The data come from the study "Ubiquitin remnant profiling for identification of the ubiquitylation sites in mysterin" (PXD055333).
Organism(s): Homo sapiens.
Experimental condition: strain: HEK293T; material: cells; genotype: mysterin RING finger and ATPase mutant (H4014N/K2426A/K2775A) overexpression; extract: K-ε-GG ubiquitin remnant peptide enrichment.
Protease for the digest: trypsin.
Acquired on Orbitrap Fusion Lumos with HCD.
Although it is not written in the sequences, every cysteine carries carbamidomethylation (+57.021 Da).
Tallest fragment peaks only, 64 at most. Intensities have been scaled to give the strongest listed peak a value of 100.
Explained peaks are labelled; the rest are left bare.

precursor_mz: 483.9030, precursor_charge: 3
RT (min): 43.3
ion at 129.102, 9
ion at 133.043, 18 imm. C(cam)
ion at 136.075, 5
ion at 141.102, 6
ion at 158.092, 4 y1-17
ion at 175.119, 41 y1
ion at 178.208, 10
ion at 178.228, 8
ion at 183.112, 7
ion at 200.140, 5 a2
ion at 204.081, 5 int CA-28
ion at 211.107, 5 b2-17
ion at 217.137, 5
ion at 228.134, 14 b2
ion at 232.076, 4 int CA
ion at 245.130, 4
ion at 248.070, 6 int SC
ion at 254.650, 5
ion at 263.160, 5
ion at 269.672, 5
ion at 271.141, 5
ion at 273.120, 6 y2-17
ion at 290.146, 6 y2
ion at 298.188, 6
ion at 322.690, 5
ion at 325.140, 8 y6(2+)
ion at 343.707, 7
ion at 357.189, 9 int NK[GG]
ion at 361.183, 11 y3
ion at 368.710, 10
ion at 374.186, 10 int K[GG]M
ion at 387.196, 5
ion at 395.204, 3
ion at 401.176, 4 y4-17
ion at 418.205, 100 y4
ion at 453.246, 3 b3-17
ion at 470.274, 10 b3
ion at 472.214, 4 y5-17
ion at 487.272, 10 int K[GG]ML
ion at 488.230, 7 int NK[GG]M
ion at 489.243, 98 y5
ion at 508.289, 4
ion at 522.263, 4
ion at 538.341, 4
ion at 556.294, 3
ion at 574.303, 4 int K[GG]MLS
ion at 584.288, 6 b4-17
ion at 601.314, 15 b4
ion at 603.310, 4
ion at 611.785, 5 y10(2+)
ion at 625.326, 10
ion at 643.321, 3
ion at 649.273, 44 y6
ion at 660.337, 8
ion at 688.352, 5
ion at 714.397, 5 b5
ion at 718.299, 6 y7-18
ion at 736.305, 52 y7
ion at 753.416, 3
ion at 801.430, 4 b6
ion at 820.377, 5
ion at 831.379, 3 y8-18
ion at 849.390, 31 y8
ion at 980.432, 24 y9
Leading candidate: INK[GG]MLSCAGADR
Match confidence: 0.99
Chemical formula: C57H100N20O20S2 | Error: +0.5 ppm | Bond coverage: 10 of 11 | Neutral mass: 1448.687 Da